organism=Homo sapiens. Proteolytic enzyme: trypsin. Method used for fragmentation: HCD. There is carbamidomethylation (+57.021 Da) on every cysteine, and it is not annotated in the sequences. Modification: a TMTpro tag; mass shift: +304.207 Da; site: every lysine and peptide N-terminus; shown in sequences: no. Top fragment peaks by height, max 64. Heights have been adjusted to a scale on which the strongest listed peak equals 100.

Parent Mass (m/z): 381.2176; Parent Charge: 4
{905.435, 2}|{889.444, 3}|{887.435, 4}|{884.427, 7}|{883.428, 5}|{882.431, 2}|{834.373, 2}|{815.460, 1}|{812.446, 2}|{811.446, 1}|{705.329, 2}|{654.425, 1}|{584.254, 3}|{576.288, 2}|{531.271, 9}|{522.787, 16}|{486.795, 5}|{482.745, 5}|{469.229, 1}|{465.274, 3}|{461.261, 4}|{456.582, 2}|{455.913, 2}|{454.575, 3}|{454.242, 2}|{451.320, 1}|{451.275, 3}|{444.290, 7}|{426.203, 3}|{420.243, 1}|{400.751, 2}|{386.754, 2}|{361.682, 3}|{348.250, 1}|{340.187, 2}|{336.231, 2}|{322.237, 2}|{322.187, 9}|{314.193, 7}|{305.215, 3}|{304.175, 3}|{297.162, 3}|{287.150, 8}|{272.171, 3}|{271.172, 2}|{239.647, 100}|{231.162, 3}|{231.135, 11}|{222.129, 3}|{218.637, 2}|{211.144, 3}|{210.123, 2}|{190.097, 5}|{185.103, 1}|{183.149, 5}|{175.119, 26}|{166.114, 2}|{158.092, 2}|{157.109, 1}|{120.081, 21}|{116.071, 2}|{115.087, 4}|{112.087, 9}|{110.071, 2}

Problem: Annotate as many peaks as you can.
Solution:
- y1 +R, 175.119
- y2++ +R, 166.114
- y3++ +F, 239.647
- y4++ +D, 297.162
- y5++ +E, 361.682
- y6++ +E, 426.203
- y7++ +L, 482.745
- y8++ +P, 531.271
- b1++ +R, 231.162
- b3++ +PL, 336.231
- b4++ +E, 400.751
- b5++ +E, 465.274
- b6++ +D, 522.787
- y1-H2O, 157.109
- y1-NH3, 158.092
- y2-NH3, 314.193
- y3-NH3, 461.261
- y3-NH3++, 231.135
- y4-NH3, 576.288
- y5-NH3, 705.329
- y6-NH3, 834.373
- b2-NH3++, 271.172
- b3-NH3, 654.425
- PL-CO internal, 183.149
- PL internal, 211.144
- FR internal, 304.175
- PLE internal, 340.187
- PLEE internal, 469.229
- PLEED internal, 584.254
- imm(R-NH3), 112.087
- imm(F), 120.081
- cleaved tag, 305.215

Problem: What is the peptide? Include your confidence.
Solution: RPLEEDFRR
Certainty: 0.99

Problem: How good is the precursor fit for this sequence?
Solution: From the calculated m/z, 381.2169, an error of +1.9 ppm follows.